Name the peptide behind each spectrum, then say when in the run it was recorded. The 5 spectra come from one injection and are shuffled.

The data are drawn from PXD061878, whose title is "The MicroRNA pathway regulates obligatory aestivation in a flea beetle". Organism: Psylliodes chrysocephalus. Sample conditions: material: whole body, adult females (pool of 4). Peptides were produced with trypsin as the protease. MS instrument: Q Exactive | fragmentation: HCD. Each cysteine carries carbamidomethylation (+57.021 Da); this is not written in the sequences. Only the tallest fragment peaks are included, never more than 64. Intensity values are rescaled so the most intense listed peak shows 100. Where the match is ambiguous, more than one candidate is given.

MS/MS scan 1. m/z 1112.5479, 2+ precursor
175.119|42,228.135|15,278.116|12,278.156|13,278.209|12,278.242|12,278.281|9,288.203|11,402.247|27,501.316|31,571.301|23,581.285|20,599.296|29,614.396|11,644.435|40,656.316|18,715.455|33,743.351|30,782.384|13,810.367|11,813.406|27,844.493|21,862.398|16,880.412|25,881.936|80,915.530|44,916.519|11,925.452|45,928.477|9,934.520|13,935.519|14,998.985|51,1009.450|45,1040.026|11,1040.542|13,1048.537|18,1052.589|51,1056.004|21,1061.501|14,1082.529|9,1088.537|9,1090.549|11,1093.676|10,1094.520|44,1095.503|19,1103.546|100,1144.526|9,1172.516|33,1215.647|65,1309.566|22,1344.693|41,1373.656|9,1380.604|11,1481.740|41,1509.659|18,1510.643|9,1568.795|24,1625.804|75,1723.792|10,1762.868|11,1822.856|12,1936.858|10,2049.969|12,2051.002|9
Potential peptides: {"LNFSHGSHEYHAETIVNIR": "very strong"}
Peak identities: y1 175.119; y2 288.203; y3 402.247; y4 501.316; y5 614.396; y6 715.455; y7 844.493; y8 915.530; y9 1052.589; y10 1215.647; y11 1344.693; y12 1481.740; y13 1568.795; y14 1625.804; y14^2 813.406; y15 1762.868; y15^2 881.936; y16^2 925.452; y17^2 998.985; y18^2 1056.004; b2 228.135; b5 599.296; b6 656.316; b7 743.351; b8 880.412; b9 1009.450; b10 1172.516; b11 1309.566; b12 1380.604; b13 1509.659; b15 1723.792; b15^2 862.398; b16 1822.856; b18 2049.969; b5-H2O 581.285; a5 571.301; a10 1144.526; precursor-H2O^2 1103.546
Eluted at 28.5 min

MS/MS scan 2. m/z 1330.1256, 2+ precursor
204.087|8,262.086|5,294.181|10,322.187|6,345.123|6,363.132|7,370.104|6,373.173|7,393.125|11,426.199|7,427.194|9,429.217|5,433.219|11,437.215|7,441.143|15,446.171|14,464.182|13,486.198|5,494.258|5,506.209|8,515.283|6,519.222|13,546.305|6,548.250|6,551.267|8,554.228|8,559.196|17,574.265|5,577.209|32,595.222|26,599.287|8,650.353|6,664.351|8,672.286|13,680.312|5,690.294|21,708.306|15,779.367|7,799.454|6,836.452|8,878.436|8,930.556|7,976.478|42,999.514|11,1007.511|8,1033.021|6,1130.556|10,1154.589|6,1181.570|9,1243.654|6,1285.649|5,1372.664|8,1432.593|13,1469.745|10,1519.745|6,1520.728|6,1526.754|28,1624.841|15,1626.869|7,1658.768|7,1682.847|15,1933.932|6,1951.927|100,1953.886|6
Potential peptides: {"TTCTMIPGDGVGPELMYSVQEVFK": "very strong"}
Peak identities: y2 294.181; y5 650.353; y7 836.452; y8 999.514; y9 1130.556; y10 1243.654; y12 1469.745; y13 1526.754; y15 1682.847; y18 1951.927; y18^2 976.478; y19^2 1033.021; b3 363.132; b4 464.182; b5 595.222; b6 708.306; y18-H2O 1933.932; b3-H2O 345.123; b4-H2O 446.171; b5-H2O 577.209; b6-H2O 690.294; a6 680.312; internal TC 262.086; internal CTM 393.125; internal PGDGV 426.199; internal CTMI 506.209
Eluted at 82.3 min

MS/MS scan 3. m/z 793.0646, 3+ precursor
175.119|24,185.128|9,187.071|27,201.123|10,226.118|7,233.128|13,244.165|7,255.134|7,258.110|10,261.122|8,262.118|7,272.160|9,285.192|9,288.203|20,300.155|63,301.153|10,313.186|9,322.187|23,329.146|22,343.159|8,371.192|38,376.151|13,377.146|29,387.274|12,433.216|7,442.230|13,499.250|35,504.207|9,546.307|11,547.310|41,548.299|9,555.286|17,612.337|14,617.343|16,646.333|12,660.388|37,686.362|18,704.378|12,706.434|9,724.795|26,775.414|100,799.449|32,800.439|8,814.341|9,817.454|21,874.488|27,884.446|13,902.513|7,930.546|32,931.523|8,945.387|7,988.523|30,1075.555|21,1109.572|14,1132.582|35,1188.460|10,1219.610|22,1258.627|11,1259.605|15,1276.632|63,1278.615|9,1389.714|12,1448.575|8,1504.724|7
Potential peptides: {"DAIAAGIFNDLGSGSNVDICVIR": "very strong"}
Peak identities: y1 175.119; y2 288.203; y3 387.274; y5 660.388; y6 775.414; y7 874.488; y8 988.523; y9 1075.555; y10 1132.582; y11 1219.610; y12 1276.632; y13 1389.714; b2 187.071; b3 300.155; b4 371.192; b5 442.230; b6 499.250; b7 612.337; y5-NH3^2 322.187; y12-H2O 1258.627; y12-NH3 1259.605; y13-H2O^2 686.362; a3 272.160; internal AI 185.128; internal FN 262.118; internal SNV 301.153; internal IAAG 313.186; internal NVD 329.146; internal NDL 343.159; internal FND 377.146
Eluted at 81.2 min

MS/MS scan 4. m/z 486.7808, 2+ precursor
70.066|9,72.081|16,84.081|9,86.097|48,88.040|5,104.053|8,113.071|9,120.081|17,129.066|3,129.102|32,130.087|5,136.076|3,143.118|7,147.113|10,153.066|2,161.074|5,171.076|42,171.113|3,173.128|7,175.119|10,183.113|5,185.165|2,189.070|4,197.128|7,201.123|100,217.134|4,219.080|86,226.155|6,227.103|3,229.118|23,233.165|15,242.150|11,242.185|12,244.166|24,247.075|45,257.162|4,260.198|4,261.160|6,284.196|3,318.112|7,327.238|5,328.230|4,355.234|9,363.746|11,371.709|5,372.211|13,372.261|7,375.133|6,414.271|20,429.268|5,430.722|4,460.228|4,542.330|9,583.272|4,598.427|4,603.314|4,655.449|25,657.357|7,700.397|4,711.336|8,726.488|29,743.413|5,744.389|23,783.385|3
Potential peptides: {"DMAGLLKPK": "very strong"}
Peak identities: y1 147.113; y2 244.166; y3 372.261; y5 598.427; y6 655.449; y6^2 328.230; y7 726.488; y7^2 363.746; y8^2 429.268; b2 247.075; b3 318.112; b4 375.133; y1-H2O 129.102; y1-NH3 130.087; y2-H2O 226.155; y3-NH3 355.234; a1 88.040; a2 219.080; internal AG 129.066; internal GL-CO 143.118; internal GL 171.113; internal AGL 242.150; internal LK 242.185; internal GLL 284.196; immonium P 70.066; immonium K-NH3 84.081; immonium L/I 86.097; immonium M 104.053
Eluted at 27.9 min

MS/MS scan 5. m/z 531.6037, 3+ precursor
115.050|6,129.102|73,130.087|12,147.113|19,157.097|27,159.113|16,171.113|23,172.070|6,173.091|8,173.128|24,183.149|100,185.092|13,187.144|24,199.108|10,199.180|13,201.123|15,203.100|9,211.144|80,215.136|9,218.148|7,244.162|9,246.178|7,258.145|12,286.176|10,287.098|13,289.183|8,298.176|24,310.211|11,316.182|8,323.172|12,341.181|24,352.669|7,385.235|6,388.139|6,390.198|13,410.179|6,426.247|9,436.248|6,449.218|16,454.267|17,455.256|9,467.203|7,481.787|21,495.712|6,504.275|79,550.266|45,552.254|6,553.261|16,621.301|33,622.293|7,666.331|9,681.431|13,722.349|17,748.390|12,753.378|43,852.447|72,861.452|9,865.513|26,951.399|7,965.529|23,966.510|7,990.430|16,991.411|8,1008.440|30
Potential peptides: {"GVTTIIGGGDTATCAAK": "very strong"}
Peak identities: y1 147.113; y2 218.148; y3 289.183; y4 449.218; y5 550.266; y6 621.301; y7 722.349; y11 1008.440; b2 157.097; b3 258.145; y1-NH3 130.087; y2-NH3 201.123; y7-H2O^2 352.669; y10-H2O^2 467.203; y11-H2O 990.430; y11-NH3 991.411; y11-H2O^2 495.712; y12-H2O^2 552.254; b4-H2O 341.181; b5-H2O 454.267; a2 129.102; internal GGG 172.070; internal GGGD 287.098
Eluted at 30.6 min